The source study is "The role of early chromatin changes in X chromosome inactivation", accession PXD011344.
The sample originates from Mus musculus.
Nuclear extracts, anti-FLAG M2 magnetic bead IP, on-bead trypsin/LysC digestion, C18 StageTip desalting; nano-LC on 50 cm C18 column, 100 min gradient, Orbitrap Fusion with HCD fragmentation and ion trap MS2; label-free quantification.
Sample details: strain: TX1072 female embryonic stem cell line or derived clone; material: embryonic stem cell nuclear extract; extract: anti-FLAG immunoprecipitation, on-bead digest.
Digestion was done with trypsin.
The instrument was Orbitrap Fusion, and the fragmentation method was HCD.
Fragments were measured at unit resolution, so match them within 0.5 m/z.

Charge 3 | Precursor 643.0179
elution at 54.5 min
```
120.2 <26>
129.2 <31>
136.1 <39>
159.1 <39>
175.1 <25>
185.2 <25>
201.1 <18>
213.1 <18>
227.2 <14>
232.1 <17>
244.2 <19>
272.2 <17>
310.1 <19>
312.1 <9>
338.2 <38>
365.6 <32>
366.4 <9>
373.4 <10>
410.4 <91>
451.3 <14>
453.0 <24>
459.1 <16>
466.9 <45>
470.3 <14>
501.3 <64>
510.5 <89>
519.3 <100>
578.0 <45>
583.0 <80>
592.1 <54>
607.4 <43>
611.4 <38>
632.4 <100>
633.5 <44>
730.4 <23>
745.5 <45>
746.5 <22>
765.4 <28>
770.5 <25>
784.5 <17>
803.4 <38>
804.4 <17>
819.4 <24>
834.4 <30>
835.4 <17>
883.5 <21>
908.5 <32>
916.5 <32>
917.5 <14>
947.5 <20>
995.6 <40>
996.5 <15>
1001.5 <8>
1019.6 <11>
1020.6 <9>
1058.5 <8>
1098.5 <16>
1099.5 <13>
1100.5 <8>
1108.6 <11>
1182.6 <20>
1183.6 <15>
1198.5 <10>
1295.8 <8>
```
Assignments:
ion	m/z
y1	175.1
y2	232.1
y5	519.3
y6	632.4
y7	745.5
y7++	373.4
y8	908.5
y9	995.6
y10	1108.6
b2	201.1
b4	470.3
b5	607.4
b7	819.4
b7++	410.4
b8++	466.9
b9	1019.6
b9++	510.5
b10	1182.6
b10++	592.1
b11	1295.8
b9-H2O	1001.5
b10-H2O++	583.0
b9-H2O++ or y5-H2O	501.3
immonium Y	136.1
y6 13C	633.5
y7 13C	746.5
y9 13C	996.5
b9 13C	1020.6
b10 13C	1183.6
Best candidate: SLLRHPDISYILGTEGR
Confidence: very high, 99%
Other candidates: nothing close
Modified residues: none
Explained intensity: 59%
Bonds covered: 11 of 16
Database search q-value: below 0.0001
From protein: Nuclear pore complex protein Nup107 (Nup107, Q8BH74)
Position in protein: 70-86
Neutral mass: 1926.032 Da
Order not shown by the fragments: S1-L2, L3-R4, P6-D7, G13-E15